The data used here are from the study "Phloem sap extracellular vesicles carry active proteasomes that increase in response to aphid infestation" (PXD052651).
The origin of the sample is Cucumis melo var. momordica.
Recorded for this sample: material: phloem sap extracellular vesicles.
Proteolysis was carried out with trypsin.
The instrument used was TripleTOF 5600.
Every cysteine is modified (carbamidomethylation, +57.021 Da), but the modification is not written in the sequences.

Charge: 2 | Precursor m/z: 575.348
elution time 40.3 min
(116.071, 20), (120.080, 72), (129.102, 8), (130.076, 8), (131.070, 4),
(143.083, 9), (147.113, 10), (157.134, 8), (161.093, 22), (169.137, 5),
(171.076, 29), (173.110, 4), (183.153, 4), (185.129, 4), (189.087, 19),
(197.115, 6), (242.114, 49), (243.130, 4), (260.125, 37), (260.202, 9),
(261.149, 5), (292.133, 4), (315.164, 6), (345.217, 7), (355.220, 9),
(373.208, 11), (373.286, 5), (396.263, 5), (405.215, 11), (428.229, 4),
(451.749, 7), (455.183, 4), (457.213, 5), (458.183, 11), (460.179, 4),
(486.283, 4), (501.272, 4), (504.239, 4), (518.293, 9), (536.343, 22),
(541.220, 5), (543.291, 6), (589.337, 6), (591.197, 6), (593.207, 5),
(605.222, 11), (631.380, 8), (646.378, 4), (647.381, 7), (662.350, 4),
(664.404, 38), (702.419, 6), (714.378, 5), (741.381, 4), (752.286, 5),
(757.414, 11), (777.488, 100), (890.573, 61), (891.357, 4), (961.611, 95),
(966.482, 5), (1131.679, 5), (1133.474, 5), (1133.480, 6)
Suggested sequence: STALLQYILK
Assignment confidence: high
Mods: none; Chemical formula: C54H92N12O15; Calculated mass: 1148.6805 Da; Share of listed intensity explained: 63%; Bonds covered: 8 of 9; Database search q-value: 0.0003; Protein: Caffeoyl-CoA O-methyltransferase (E5676_scaffold35G002200, A0A5A7SYK5); Position in protein: 13-22; Precursor neutral mass: 1148.681 Da
Peak annotations:
(116.071, 20) "n/a", (120.080, 72) "n/a", (129.102, 8) "y1-H2O", (130.076, 8) "n/a", (131.070, 4) "n/a",
(143.083, 9) "n/a", (147.113, 10) "y1", (157.134, 8) "AL-CO internal", (161.093, 22) "a2", (169.137, 5) "n/a",
(171.076, 29) "b2-H2O", (173.110, 4) "n/a", (183.153, 4) "n/a", (185.129, 4) "AL internal", (189.087, 19) "b2",
(197.115, 6) "n/a", (242.114, 49) "b3-H2O", (243.130, 4) "n/a", (260.125, 37) "b3", (260.202, 9) "y2",
(261.149, 5) "n/a", (292.133, 4) "n/a", (315.164, 6) "n/a", (345.217, 7) "a4", (355.220, 9) "n/a",
(373.208, 11) "b4", (373.286, 5) "y3", (396.263, 5) "n/a", (405.215, 11) "LQY internal", (428.229, 4) "n/a",
(451.749, 7) "n/a", (455.183, 4) "n/a", (457.213, 5) "n/a", (458.183, 11) "n/a", (460.179, 4) "n/a",
(486.283, 4) "n/a", (501.272, 4) "n/a", (504.239, 4) "n/a", (518.293, 9) "n/a", (536.343, 22) "y4",
(541.220, 5) "n/a", (543.291, 6) "n/a", (589.337, 6) "n/a", (591.197, 6) "n/a", (593.207, 5) "n/a",
(605.222, 11) "n/a", (631.380, 8) "n/a", (646.378, 4) "n/a", (647.381, 7) "y5-NH3", (662.350, 4) "n/a",
(664.404, 38) "y5", (702.419, 6) "n/a", (714.378, 5) "n/a", (741.381, 4) "n/a", (752.286, 5) "n/a",
(757.414, 11) "n/a", (777.488, 100) "y6", (890.573, 61) "y7", (891.357, 4) "n/a", (961.611, 95) "y8",
(966.482, 5) "n/a", (1131.679, 5) "n/a", (1133.474, 5) "n/a", (1133.480, 6) "n/a"